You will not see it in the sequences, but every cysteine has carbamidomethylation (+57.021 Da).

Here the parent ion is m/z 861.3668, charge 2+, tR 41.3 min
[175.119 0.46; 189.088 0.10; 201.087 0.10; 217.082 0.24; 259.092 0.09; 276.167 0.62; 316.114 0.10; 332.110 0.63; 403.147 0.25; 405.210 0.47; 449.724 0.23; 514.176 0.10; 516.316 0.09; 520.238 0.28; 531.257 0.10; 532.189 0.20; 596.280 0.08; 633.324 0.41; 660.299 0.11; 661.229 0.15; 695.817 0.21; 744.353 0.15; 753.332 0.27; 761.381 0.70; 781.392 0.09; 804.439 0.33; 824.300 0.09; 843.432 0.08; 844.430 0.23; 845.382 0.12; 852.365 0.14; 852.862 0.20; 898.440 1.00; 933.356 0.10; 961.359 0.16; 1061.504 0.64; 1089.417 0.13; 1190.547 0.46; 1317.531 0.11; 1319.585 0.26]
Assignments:
m/z 175.12: y1 +R
m/z 276.17: y2 +T
m/z 405.21: y3 +E
m/z 520.24: y4 +D
m/z 633.32: y5 +L
m/z 761.38: y6 +Q
m/z 898.44: y7 +H
m/z 449.72: y7^2+
m/z 1061.50: y8 +Y
m/z 531.26: y8^2+
m/z 1190.55: y9 +E
m/z 1319.59: y10 +E
m/z 660.30: y10^2+
m/z 695.82: y11^2+ +A
m/z 753.33: y12^2+ +D
m/z 217.08: b2 +TD
m/z 332.11: b3 +D
m/z 403.15: b4 +A
m/z 532.19: b5 +E
m/z 661.23: b6 +E
m/z 824.30: b7 +Y
m/z 961.36: b8 +H
m/z 1089.42: b9 +Q
m/z 1317.53: b11 +LD
m/z 744.35: y6-NH3
m/z 514.18: b5-H2O
m/z 189.09: a2
m/z 933.36: a8
m/z 852.37: precursor-H2O^2+
m/z 852.86: precursor-NH3^2+
m/z 201.09: AE internal
m/z 259.09: EE internal
m/z 316.11: DAE internal
Best candidate: TDDAEEYHQLDETR
Confidence in the match: 99%
Mods: none
Elemental formula: C70H104N20O31
Calculated monoisotopic mass: 1720.7176 Da
Bond coverage: 12 of 13
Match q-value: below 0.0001
Organism: Bombyx mori

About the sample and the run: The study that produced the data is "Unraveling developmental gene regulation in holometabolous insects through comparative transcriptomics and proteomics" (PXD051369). Sample species: Bombyx mori. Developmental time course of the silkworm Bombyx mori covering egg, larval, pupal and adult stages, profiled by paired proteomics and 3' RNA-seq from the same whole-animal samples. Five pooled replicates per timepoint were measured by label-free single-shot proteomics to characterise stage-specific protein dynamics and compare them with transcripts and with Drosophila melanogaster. Experimental condition: material: whole animal; time: pupa, day 3 post-pupation; stage: pupa. Proteolysis: trypsin. Acquisition: HCD on Orbitrap Exploris 480.